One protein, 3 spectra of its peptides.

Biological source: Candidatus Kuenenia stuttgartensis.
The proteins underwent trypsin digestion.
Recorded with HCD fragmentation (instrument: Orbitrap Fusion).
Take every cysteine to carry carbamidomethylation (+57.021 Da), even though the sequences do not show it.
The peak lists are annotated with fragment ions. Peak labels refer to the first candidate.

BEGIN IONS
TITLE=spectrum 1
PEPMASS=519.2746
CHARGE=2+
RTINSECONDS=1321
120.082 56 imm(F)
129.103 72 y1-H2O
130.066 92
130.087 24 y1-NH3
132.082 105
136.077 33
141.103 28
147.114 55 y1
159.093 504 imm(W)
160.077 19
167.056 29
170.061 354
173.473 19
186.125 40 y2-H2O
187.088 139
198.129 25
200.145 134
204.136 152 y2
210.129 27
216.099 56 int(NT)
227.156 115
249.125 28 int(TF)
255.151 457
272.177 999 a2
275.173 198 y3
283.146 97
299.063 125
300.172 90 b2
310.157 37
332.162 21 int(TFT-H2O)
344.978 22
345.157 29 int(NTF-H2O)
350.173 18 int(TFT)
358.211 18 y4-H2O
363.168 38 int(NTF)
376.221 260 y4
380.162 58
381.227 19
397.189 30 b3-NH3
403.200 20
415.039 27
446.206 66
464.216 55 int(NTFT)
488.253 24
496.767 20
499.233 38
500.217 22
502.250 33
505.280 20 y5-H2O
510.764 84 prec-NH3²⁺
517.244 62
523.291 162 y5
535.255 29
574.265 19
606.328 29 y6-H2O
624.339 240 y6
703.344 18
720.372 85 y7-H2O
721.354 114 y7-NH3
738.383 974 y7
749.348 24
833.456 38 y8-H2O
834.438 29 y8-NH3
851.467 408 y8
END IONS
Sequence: WINTFTAGK
Certainty: 0.99

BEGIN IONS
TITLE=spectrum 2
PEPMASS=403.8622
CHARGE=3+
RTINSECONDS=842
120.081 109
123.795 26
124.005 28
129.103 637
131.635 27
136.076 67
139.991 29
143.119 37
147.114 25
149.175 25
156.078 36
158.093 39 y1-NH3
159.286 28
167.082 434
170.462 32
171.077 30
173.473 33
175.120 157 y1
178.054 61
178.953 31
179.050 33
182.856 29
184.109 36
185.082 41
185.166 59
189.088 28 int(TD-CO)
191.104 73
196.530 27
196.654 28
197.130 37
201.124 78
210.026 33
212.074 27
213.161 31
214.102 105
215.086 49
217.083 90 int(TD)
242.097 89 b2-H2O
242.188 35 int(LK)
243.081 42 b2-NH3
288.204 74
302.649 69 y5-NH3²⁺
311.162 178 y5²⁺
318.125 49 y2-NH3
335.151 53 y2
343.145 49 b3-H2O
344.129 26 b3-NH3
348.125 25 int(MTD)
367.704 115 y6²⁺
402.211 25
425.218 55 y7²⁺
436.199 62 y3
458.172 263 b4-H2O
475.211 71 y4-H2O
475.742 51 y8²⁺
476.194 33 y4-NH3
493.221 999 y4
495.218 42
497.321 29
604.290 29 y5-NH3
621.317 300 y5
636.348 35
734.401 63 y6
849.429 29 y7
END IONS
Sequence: QMTDLKGTCR
Certainty: 0.99

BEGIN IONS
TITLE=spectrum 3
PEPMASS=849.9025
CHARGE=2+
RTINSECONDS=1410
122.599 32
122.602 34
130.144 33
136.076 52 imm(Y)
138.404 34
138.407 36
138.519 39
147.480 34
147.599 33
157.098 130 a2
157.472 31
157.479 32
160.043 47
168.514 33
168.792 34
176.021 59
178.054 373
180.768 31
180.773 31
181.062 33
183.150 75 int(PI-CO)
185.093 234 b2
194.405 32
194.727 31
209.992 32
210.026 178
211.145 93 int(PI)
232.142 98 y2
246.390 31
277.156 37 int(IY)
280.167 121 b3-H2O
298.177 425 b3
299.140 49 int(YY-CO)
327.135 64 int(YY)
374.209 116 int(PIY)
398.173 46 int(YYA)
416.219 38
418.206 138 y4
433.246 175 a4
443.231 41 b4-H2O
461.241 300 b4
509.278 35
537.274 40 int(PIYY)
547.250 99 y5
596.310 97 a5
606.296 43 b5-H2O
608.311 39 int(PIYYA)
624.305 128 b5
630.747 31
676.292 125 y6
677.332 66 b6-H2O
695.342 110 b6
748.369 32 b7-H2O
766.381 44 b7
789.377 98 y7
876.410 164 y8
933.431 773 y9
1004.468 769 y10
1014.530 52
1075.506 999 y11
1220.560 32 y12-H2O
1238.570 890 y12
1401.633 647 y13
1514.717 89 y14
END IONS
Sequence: SPIYYAAGSIEEGEGR
Certainty: 0.99

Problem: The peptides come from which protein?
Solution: Hydrazine synthase subunit alpha (kuste2861, Q1Q0T2, Kuenenia stuttgartiensis).

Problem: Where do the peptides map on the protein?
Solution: QMTDLKGTCR (144-153), SPIYYAAGSIEEGEGR (154-169), WINTFTAGK (423-431).

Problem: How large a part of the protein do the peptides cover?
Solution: 35 of 809 residues (4%).